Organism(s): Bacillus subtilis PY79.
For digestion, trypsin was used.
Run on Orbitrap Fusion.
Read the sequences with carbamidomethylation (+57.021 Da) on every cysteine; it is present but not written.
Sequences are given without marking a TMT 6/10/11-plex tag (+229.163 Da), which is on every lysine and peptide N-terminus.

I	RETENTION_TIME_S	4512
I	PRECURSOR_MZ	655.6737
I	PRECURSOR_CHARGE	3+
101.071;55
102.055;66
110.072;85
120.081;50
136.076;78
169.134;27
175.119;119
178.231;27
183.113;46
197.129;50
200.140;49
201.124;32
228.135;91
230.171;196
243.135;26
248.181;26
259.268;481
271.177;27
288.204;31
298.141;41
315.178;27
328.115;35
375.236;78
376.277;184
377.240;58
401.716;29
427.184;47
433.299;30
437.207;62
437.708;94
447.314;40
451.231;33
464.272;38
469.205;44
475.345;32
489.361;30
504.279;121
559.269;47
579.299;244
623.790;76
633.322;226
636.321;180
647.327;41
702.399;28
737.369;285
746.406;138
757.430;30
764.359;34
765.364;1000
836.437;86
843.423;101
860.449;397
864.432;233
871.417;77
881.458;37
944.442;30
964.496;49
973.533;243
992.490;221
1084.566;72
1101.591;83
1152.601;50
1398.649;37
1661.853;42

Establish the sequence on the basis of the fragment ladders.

Given a precursor m/z of 655.6737 and a charge of 3+, the neutral mass equals 1963.999 Da.

y series, read from the C-terminus, beginning at water plus a proton (19.018):
y1 175.119: +156.101 = R
y2 288.204: +113.085 = L/I
y3 375.236: +87.032 = S
y4 504.279: +129.043 = E
y5 633.322: +129.043 = E
y6 746.406: +113.084 = L/I
y7 860.449: +114.043 = N
y8 973.533: +113.084 = L/I
y9 1101.591: +128.058 = Q
Gap between the last y ion and the whole peptide (MH+): 863.42 = a gap that this step does not resolve

b ladder from the N-terminus, baseline proton = 1.007:
b1 377.240: +376.233 = F with the terminal +229.16
b2 464.272: +87.032 = S
b3 579.299: +115.027 = D
b4 636.321: +57.022 = G
b5 765.364: +129.043 = E
b6 864.432: +99.068 = V
b7 992.490: +128.058 = Q

Assigned peptide FSDGEVQINIEESIR, theoretical mass 1964.005 Da. Note that the steps do not separate L from I.

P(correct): 0.99
Assignments: 175.119: y1, 288.204: y2, 375.236: y3, 504.279: y4, 633.322: y5, 746.406: y6, 860.449: y7, 973.533: y8, 1101.591: y9, 377.240: b1, 464.272: b2, 579.299: b3, 636.321: b4, 765.364: b5, 864.432: b6, 992.490: b7, 271.177: y2-NH3, 843.423: y7-NH3, 1084.566: y9-NH3, 737.369: a5, 836.437: a6, 964.496: a7, 183.113: internal SI-H2O, 200.140: internal VQ-CO, 201.124: internal SI, 228.135: internal VQ, 243.135: internal IE, 101.071: imm. Q, 102.055: imm. E, 120.081: imm. F, 230.171: tag ion